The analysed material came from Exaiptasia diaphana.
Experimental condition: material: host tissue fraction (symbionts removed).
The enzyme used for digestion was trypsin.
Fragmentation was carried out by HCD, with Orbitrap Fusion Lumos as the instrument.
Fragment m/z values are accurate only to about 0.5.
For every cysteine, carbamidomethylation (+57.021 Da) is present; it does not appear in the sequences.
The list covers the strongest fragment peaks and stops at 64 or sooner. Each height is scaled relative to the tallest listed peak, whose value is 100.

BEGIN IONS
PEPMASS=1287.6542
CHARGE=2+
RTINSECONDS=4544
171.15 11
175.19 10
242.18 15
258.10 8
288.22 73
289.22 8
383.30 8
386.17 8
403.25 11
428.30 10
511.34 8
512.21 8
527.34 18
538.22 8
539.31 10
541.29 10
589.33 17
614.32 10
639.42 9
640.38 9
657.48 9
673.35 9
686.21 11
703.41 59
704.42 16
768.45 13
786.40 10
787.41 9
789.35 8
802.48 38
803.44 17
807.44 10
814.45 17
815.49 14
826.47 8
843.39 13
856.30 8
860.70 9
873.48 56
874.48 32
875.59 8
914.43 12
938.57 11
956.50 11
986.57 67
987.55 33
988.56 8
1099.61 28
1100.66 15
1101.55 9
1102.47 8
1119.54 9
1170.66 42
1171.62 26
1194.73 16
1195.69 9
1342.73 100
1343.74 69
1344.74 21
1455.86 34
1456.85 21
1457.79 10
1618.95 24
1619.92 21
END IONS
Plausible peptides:
  GLAADQTEGLYIGDAILAVNGEDLR	very strong, 99%
Mods: none | Formula: C111H180N30O40 | Matched intensity: 78% | Bonds covered: 19 of 24 | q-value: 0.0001 | Organism: Exaiptasia diaphana | Precursor neutral mass: 2573.294 Da
Fragment matches: 171.15 is b2 | 175.19 is y1 | 242.18 is b3 | 288.22 is y2 | 386.17 is y3-NH3 | 403.25 is y3 | 428.30 is b5 | 538.22 is b6-H2O | 539.31 is b6-NH3 | 589.33 is y5 | 639.42 is b7-H2O | 640.38 is b7-NH3 | 657.48 is b7 | 703.41 is y6 | 704.42 is y6 13C | 768.45 is b8-H2O | 786.40 is b8 | 802.48 is y7 | 803.44 is y7 13C | 826.47 is b9-NH3 | 843.39 is b9 | 873.48 is y8 | 874.48 is y8 13C | 938.57 is b10-H2O | 956.50 is b10 | 986.57 is y9 | 987.55 is y9 13C | 1099.61 is y10 | 1100.66 is y10 13C | 1119.54 is b11 | 1170.66 is y11 | 1171.62 is y11 13C | 1342.73 is y13 | 1343.74 is y13 13C | 1455.86 is y14 | 1456.85 is y14 13C | 1618.95 is y15 | 1619.92 is y15 13C